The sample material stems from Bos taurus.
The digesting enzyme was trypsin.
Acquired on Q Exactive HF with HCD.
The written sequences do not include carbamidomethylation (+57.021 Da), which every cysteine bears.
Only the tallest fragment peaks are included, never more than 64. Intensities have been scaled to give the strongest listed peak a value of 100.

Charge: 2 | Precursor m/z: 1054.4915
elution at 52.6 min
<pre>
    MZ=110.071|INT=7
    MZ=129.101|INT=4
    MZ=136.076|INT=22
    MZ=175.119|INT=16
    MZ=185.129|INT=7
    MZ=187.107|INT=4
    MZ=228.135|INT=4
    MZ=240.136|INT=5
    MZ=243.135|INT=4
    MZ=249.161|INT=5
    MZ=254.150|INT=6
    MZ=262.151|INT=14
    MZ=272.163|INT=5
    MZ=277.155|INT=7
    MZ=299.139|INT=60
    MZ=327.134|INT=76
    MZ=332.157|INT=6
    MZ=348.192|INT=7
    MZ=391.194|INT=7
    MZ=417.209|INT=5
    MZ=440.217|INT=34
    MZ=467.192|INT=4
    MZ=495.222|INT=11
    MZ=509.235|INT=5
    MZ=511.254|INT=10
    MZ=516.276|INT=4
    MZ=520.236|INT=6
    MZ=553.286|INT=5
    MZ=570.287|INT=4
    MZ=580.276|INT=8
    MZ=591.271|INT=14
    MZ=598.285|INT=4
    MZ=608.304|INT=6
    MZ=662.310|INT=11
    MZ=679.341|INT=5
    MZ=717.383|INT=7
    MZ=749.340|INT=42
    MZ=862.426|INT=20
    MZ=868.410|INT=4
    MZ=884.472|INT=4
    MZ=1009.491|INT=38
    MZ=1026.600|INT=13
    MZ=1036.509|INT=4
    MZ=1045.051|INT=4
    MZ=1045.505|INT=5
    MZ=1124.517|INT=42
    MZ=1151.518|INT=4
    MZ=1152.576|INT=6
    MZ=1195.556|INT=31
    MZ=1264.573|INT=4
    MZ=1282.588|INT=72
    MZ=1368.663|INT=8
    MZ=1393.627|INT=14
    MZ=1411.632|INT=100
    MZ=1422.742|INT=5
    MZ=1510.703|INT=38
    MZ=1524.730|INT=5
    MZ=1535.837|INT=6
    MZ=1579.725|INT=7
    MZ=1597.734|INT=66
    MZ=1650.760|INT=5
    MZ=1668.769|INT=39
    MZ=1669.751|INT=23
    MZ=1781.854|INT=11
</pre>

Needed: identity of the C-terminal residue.
Arginine, symbol R.

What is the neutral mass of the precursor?
By the relation M = (m/z − 1.00728) × 2, M is 2106.968 Da.

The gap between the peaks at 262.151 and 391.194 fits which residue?
Peak-to-peak difference 129.043; matches glutamate (E), residue mass 129.043.

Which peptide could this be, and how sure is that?
#1 YYLASVESADFISAAEESR (confidence 99%)

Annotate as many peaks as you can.
  175.119 y1
  262.151 y2
  391.194 y3
  520.236 y4
  591.271 y5
  662.310 y6
  749.340 y7
  862.426 y8
  1009.491 y9
  1124.517 y10
  1195.556 y11
  1282.588 y12
  1411.632 y13
  1510.703 y14
  1597.734 y15
  1668.769 y16
  1781.854 y17
  327.134 b2
  440.217 b3
  511.254 b4
  598.285 b5
  1264.573 y12-H2O
  1393.627 y13-H2O
  1579.725 y15-H2O
  1650.760 y16-H2O
  580.276 b5-H2O
  679.341 b6-H2O
  299.139 a2
  185.129 int. LA
  187.107 int. SV
  249.161 int. YL-CO
  277.155 int. YL
  348.192 int. YLA
  136.076 immonium Y

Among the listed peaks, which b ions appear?
b2, b3, b4 and b5.

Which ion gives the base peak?
Peak m/z 1411.632 -> y13: the last 13 residues (ESADFISAAEESR), charge 1+.